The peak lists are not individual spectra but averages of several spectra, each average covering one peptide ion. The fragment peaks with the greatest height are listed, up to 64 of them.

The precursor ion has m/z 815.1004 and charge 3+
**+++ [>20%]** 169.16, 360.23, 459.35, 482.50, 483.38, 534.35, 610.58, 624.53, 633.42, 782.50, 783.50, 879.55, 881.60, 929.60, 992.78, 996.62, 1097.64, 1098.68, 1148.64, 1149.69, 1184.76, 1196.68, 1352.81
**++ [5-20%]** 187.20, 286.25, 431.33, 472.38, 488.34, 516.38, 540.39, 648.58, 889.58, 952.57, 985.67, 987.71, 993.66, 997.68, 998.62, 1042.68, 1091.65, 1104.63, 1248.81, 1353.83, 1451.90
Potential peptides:
* YPVVPGHEIVGVVTDVGSGVTSFK, 99%
Theoretical neutral mass: 2442.2795 Da
Intensity explained: 65%
Order taken from the database: Y1-V3, P5-E8, G17-V20, T21-K24
Fragment ions: {"482.50": "y4", "782.50": "y8", "881.60": "y9", "996.62": "y10", "1097.64": "y11", "1196.68": "y12", "648.58": "y13^2", "1352.81": "y14", "1451.90": "y15", "1042.68": "y21^2", "360.23": "b3", "459.35": "b4", "879.55": "b8", "1091.65": "b10", "1148.64": "b11", "624.53": "b12^2", "431.33": "a4 or b8-H2O^2", "783.50": "y8 13C", "997.68": "y10 13C", "1098.68": "y11 13C", "1149.69": "b11 13C", "1353.83": "y14 13C"}

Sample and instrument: The sample material stems from Zea mays. Peptides were fragmented with HCD. Fragment m/z values are accurate only to about 0.5.